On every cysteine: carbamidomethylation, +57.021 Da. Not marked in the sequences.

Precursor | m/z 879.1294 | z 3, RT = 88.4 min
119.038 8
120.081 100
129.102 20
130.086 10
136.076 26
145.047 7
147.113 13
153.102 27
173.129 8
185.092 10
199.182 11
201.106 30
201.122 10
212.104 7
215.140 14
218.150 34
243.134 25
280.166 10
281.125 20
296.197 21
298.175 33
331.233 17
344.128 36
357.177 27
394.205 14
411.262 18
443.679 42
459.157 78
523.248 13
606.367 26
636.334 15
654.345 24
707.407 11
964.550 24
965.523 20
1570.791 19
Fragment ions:
147.11	y1
218.15	y2
331.23	y3
606.37	y6
707.41	y7
964.55	y10
243.13	b2
357.18	b3
654.35	b6
129.10	y1-18
130.09	y1-17
201.12	y2-17
523.25	b5-18
636.33	b6-18
215.14	a2
185.09	PS internal
212.10	NP internal
280.17	PSI-18 internal
298.18	PSI internal
344.13	PMD internal
411.26	PSII internal
459.16	PMDD internal
120.08	imm. F
Putative peptide: IENPSIIISVPMDDFGSLTGAFLAK
Match confidence: 0.90
Modifications: none; Chemical formula: C120H191N27O37S; Error: +1.9 ppm; Matched intensity: 70%; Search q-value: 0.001; Order taken from the database: I1-E2, P4-I6, I7-F15, G16-L18, G20-F22

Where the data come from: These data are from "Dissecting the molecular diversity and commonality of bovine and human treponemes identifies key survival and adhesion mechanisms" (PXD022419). The sample: material: cell pellet. Enzyme used for proteolysis: trypsin. Source instrument: Q Exactive.